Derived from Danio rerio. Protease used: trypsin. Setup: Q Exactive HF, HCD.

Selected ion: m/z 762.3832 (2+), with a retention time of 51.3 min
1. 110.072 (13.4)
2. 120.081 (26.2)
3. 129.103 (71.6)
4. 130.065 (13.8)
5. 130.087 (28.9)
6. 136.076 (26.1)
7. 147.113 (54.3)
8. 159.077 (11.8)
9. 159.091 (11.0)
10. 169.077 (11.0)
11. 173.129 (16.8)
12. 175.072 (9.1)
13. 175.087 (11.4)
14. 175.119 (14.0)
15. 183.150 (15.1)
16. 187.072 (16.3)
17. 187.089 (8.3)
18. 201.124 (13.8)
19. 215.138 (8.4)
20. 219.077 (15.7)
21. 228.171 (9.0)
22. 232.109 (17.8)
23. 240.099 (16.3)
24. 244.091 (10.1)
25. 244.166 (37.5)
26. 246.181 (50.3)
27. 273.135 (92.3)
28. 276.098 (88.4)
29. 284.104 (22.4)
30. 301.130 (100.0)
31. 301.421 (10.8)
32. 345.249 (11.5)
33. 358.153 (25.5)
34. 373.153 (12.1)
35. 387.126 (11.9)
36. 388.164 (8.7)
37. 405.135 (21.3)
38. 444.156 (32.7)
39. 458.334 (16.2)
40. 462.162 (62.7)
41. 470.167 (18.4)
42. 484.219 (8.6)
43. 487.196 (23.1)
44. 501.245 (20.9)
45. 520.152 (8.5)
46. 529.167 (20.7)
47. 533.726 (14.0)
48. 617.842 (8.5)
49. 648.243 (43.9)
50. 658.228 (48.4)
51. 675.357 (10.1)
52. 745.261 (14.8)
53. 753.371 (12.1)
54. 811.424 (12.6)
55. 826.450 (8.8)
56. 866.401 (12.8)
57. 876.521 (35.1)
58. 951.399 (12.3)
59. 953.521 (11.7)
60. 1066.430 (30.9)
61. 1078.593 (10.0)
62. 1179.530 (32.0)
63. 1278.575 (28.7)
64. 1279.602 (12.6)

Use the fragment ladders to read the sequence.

A precursor at m/z 762.3832 with charge 2+ means a neutral mass of 1522.752 Da.

y series, C-terminal end first, starting from the mass of water plus a proton (19.018):
y1 147.113: +128.095 = K
y2 246.181: +99.068 = V
y3 345.249: +99.068 = V
y4 458.334: +113.085 = L/I
y? 876.521: +418.187 = residues left unassigned
Delta (MH+ - last y): 647.24 = residues left unassigned

b ions: N-terminus first, starting mass one proton (1.007):
b2 175.072: +174.065 = maybe S + S
b? 520.152: +345.080 = residues left unassigned
b? 648.243: +128.091 = K
b? 951.399: +303.156 = possibly F + R, or M(+15.99) + R (order not shown)
b? 1066.430: +115.031 = D
b? 1179.530: +113.100 = L/I
Step from the final b ion to the whole peptide (MH+ - H2O): 326.22 = residues left unassigned

Together the steps give <174.065><345.080>K<303.156>DLVVK, with each open stretch written as its mass. L = Leu or Ile.

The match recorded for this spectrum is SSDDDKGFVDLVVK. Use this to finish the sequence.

Gap 174.065 -> SS (174.064)
Gap 345.080 -> DDD (345.081)
Gap 303.156 -> GFV (303.158)
Calculated mass 1522.752 Da; observed 1522.752 Da.

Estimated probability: 99%
Assigned peaks: immonium F (120.081), y1-H2O+ (129.103), y1-NH3+ (130.087), y1+ (147.113), b2+ (175.072), y2-H2O+ (228.171), y2+ (246.181), y3+ (345.249), y4+ (458.334), b5+ (520.152), b10++ (533.726), y11++ (617.842), b6+ (648.243), y12++ (675.357), p-H2O++ (753.371), y8+ (876.521), b9+ (951.399), b10+ (1066.430), b11+ (1179.530), b12+ (1278.575)